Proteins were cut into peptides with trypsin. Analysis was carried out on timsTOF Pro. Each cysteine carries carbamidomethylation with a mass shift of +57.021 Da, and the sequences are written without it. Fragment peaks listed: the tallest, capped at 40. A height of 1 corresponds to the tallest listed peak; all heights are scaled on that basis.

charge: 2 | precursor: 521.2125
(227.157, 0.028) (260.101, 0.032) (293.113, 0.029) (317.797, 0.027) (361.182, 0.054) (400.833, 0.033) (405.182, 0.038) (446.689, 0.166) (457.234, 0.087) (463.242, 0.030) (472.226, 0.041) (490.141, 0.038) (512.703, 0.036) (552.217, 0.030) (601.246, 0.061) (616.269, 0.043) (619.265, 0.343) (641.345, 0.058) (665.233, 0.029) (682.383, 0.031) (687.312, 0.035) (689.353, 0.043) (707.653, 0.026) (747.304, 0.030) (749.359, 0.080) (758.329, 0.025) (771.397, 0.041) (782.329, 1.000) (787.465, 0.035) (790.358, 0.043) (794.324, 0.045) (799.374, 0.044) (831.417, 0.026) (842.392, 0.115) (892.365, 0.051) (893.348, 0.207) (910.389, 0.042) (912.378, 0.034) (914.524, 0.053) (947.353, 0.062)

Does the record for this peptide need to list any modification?
No, none to report.

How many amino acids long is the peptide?
The peptide has 8 residues.

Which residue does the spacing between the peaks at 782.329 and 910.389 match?
The gap comes to 128.060. The residue that fits is glutamine (Q), residue mass 128.059.

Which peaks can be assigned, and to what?
361.182 y3 +GER, 619.265 y5 +EE, 782.329 y6 +Y, 910.389 y7 +Q, 552.217 b4, 446.689 y7-H2O(2+), 512.703 parent-NH3(2+), 293.113 YE internal

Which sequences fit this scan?
#1 MQYEEGER (high, 99%)

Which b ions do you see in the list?
b4.

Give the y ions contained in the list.
y3, y5, y6 and y7.